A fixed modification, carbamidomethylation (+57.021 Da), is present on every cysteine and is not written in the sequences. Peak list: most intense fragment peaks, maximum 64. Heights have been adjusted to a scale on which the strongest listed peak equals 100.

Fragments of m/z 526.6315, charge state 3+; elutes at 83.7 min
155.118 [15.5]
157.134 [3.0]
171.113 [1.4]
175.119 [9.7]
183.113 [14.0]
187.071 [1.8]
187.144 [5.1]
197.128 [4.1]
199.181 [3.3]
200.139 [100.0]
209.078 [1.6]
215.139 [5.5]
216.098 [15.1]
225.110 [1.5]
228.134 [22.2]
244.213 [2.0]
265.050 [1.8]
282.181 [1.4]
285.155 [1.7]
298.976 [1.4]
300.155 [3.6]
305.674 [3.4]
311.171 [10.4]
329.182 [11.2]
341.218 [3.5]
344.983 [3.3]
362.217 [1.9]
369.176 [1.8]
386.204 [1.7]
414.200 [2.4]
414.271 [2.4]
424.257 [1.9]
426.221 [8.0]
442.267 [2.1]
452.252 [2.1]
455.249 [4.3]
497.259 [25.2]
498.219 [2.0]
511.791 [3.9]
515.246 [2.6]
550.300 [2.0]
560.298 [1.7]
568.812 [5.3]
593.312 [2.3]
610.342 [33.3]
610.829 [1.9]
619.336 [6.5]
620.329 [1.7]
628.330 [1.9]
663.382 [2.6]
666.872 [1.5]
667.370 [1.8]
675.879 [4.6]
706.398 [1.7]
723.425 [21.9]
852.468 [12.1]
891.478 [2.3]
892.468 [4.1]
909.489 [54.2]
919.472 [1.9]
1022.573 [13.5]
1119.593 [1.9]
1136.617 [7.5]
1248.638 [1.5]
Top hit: NILTNLGEILANHR, 99%
Intensity explained: 86%
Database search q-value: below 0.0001
Fragment annotation: LG internal (171.113) | y1 (175.119) | GE internal (187.071) | LT-CO internal (187.144) | LT-H2O internal (197.128) | a2 (200.139) | LT internal (215.139) | TN internal (216.098) | b2 (228.134) | NLG internal (285.155) | LGE internal (300.155) | y5^2 (305.674) | LTN-H2O internal (311.171) | LTN internal (329.182) | b3 (341.218) | y6^2 (362.217) | TNLG internal (386.204) | NLGE internal (414.200) | a4 (414.271) | b4-H2O (424.257) | y3 (426.221) | b4 (442.267) | y8^2 (455.249) | y4 (497.259) | y9^2 (511.791) | y10-NH3^2 (560.298) | y10^2 (568.812) | y5-NH3 (593.312) | y5 (610.342) | y11-NH3^2 (610.829) | y11^2 (619.336) | y12-H2O^2 (666.872) | y12-NH3^2 (667.370) | y12^2 (675.879) | y6-NH3 (706.398) | y6 (723.425) | y7 (852.468) | y8-H2O (891.478) | y8-NH3 (892.468) | y8 (909.489) | y9 (1022.573) | y10-NH3 (1119.593) | y10 (1136.617)

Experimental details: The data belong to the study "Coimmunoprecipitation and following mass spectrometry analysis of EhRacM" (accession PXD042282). The analysed material came from Entamoeba histolytica HM-1:IMSS. The sample: strain: HM-1:IMSS; material: trophozoites; genotype: HA-EhRacM overexpression; treatment: DSP crosslinking; medium: BIS medium; extract: anti-HA co-immunoprecipitation eluate. The proteins had been digested by trypsin. The instrument was Orbitrap Fusion Lumos.